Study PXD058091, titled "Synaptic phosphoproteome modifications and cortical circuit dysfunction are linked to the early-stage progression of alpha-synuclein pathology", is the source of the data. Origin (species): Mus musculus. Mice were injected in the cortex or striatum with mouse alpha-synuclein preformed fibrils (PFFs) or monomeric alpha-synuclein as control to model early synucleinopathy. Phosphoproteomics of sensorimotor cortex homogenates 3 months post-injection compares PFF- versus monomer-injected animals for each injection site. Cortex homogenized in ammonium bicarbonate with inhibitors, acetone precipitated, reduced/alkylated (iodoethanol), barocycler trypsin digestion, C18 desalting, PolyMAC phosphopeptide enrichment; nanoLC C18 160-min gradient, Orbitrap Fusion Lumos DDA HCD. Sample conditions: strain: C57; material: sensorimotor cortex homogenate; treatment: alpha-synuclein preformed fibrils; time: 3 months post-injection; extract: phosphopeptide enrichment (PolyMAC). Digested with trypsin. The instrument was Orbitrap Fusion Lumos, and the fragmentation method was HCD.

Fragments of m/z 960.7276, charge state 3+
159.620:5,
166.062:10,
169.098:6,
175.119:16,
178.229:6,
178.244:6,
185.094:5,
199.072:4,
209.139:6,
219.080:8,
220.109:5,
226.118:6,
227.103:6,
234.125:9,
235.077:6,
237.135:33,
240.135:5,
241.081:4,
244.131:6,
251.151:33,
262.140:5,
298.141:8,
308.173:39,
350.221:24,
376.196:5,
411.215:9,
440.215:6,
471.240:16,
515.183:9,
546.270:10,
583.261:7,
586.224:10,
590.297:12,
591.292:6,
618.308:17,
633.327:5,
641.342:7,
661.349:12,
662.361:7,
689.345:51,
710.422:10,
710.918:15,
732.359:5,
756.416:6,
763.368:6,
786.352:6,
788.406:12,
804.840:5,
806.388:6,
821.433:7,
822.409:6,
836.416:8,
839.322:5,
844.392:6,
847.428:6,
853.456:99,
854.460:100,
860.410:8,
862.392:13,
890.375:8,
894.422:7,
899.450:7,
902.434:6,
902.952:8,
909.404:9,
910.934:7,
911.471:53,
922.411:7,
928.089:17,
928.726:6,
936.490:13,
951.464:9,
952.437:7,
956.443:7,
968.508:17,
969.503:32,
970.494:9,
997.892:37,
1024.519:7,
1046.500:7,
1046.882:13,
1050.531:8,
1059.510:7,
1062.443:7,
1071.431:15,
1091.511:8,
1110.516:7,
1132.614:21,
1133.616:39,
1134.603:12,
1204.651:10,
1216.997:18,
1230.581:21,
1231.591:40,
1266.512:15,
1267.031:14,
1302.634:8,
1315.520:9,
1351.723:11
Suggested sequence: IHVYQFPEC(+57.02)DS(+79.97)DEDEDFKQQDR (prob. 0.90)
PTMs: carbamidomethylation on C9 and phosphorylation on S11 | Molecular formula: C119H171N32O48PS | Monoisotopic mass: 2879.1382 Da | Precursor error: +7.9 ppm | Share of listed intensity explained: 17% | Neutral mass: 2879.161 Da | Residues whose order the peaks leave open: I1-H2, Y4-Q5, P7-D16, F17-K18, Q19-D21
Peak annotations: [(175.119, "y1"), (251.151, "b2"), (350.221, "b3"), (411.215, "y6^2+"), (546.270, "y4"), (641.342, "b5"), (788.406, "b6"), (804.840, "y13-98^2+"), (821.433, "y6"), (997.892, "y16-98^2+"), (1046.882, "y16^2+"), (1071.431, "y17-98^2+"), (1216.997, "y19-98^2+"), (1266.512, "y20-98^2+"), (1315.520, "y20^2+")]